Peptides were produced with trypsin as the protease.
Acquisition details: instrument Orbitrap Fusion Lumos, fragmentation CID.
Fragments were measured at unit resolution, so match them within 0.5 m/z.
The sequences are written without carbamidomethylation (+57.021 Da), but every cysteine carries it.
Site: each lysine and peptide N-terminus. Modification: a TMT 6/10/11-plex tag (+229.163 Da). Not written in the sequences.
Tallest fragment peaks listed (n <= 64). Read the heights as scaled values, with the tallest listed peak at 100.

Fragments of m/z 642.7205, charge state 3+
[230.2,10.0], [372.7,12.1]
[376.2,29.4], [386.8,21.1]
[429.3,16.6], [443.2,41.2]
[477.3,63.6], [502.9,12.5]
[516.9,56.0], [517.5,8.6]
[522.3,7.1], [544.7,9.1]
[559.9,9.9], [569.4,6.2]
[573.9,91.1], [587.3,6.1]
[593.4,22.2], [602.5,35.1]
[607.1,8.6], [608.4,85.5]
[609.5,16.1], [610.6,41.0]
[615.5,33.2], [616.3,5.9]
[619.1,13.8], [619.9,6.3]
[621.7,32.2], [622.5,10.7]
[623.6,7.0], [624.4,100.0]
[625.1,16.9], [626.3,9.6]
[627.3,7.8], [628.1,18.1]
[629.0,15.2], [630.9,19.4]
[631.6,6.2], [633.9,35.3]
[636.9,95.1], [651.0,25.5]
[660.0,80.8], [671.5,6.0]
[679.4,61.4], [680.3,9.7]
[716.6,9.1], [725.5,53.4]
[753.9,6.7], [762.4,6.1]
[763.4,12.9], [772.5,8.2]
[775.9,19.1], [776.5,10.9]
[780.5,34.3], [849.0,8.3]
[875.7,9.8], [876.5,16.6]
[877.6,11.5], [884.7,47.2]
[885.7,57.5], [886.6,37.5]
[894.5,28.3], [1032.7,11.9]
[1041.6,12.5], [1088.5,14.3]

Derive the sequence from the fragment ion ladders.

The neutral mass of the precursor (m/z 642.7205, 3+) is 1925.140 Da.

y series | from C-terminus | start H2O + H+ (19.018):
y1 376.2: +357.2 = K(+229.16)
y2 477.3: +101.1 = T
y3 608.4: +131.1 = M
y4 679.4: +71.0 = A
y5 780.5: +101.1 = T
y6 894.5: +114.0 = N
y7 1041.6: +147.1 = F
How far from the last y ion to MH+? 884.5 = a gap, left open

Stepping through the b ions from the N-terminus, beginning from a proton (1.007):
b? 772.5: +771.5 = a gap, left open
b? 885.7: +113.2 = L/I
b? 1032.7: +147.0 = F

From these steps alone: <771.5>LFNTAMTK. L = Leu or Ile.

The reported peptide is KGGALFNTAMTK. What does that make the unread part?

Gap 771.5 -> [TMT6plex]-K[TMT6plex]GGA (771.501)
Whole peptide: calculated 1925.138 Da, measured 1925.140.

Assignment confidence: confident
Peaks accounted for: y1 376.2; b4++ 386.8; b5++ 443.2; y2 477.3; b6++ 516.9; b7++ 573.9; y3 608.4; y3 isotope 609.5; b8-H2O++ 615.5; b8++ 624.4; parent-H2O+++ 636.9; b9-H2O++ 651.0; b9++ 660.0; y4 679.4; y4 isotope 680.3; b10-H2O++ 716.6; b10++ 725.5; y5-H2O 762.4; y5-NH3 763.4; b4 772.5; b11++ 775.9; y5 780.5; y6-H2O 876.5; y6-H2O isotope 877.6; b5 885.7; b5 isotope 886.6; y6 894.5; b6 1032.7; y7 1041.6